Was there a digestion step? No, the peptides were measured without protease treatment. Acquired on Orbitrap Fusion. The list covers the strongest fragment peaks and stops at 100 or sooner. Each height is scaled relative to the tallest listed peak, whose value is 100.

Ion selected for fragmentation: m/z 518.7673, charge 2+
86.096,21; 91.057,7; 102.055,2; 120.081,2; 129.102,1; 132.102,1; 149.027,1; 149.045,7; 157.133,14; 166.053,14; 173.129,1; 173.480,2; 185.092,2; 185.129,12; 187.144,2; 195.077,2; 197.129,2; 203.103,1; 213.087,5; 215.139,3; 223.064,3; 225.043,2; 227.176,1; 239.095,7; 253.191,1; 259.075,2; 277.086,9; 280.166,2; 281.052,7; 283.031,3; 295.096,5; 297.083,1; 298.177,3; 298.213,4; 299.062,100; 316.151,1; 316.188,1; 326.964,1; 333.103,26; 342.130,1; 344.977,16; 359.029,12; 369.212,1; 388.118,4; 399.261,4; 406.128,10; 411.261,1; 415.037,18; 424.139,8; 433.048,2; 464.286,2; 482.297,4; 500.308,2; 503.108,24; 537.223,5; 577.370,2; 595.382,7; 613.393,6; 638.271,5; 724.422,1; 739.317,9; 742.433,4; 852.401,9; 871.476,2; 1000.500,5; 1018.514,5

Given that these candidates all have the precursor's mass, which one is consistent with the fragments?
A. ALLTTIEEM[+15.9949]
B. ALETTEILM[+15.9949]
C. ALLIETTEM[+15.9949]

The answer is A.

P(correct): 99%
Peaks accounted for: 166.053 (y1), 295.096 (y2), 424.139 (y3), 537.223 (y4), 638.271 (y5), 739.317 (y6), 852.401 (y7), 185.129 (b2), 298.213 (b3), 399.261 (b4), 500.308 (b5), 613.393 (b6), 742.433 (b7), 871.476 (b8), 277.086 (y2-H2O), 406.128 (y3-H2O), 482.297 (b5-H2O), 595.382 (b6-H2O), 724.422 (b7-H2O), 157.133 (a2), 298.177 (int LTT-H2O), 316.188 (int LTT), 86.096 (imm L/I), 102.055 (imm E)